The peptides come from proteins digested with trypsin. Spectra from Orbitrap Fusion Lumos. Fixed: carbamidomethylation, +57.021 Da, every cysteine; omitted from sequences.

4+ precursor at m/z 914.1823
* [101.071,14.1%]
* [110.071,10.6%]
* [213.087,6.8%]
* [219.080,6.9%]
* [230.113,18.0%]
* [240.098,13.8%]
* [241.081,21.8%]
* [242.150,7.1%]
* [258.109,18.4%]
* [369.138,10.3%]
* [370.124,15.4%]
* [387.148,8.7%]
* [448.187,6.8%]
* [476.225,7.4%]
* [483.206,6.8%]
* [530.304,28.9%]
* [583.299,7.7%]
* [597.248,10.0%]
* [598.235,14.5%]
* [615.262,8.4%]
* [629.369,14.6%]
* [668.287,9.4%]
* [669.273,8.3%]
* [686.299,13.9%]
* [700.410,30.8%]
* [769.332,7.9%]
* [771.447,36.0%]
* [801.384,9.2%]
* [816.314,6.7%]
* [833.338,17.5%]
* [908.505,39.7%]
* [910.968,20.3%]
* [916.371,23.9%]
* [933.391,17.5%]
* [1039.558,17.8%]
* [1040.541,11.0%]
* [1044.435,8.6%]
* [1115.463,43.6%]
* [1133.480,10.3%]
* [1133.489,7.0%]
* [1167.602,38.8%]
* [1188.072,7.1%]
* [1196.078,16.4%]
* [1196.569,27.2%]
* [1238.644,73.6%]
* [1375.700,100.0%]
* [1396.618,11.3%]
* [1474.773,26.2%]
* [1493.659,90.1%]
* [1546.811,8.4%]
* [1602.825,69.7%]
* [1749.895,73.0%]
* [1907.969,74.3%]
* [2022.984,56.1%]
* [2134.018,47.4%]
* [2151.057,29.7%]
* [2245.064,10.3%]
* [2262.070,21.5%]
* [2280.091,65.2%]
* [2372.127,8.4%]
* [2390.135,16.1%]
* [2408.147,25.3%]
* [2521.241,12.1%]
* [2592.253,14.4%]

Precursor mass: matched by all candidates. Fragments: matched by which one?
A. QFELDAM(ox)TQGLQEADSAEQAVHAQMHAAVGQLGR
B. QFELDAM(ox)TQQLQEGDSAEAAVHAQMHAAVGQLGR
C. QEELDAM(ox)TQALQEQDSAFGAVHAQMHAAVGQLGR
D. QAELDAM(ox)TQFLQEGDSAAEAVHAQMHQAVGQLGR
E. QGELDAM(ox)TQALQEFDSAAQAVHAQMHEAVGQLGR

Choose C, QEELDAM(ox)TQALQEQDSAFGAVHAQMHAAVGQLGR. Matched b and y ions stand at 10 for A, 10 for B, 26 for C, 6 for D and 3 for E.

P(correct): 0.99
Matched peaks:
101.071 a1
110.071 imm(H)
219.080 AM(ox) internal
230.113 a2
240.098 b2-H2O
241.081 b2-NH3
242.150 LQ internal
258.109 b2
369.138 b3-H2O
370.124 b3-NH3
387.148 b3
448.187 AM(ox)TQ internal
483.206 b4-NH3
530.304 y5
597.248 b5-H2O
598.235 b5-NH3
615.262 b5
629.369 y6
668.287 b6-H2O
669.273 b6-NH3
686.299 b6
700.410 y7
769.332 b7-CH4SO
771.447 y8
816.314 b7-NH3
833.338 b7
908.505 y9
910.968 y18^2+
916.371 b8-H2O
1039.558 y10
1044.435 b9-H2O
1115.463 b10-H2O
1133.480 b10
1167.602 y11
1196.078 y23-NH3^2+
1238.644 y12
1375.700 y13
1474.773 y14
1602.825 y16
1749.895 y17
1907.969 y19
2022.984 y20
2134.018 y21-NH3
2151.057 y21
2262.070 y22-H2O
2280.091 y22
2390.135 y23-H2O
2408.147 y23
2521.241 y24
2592.253 y25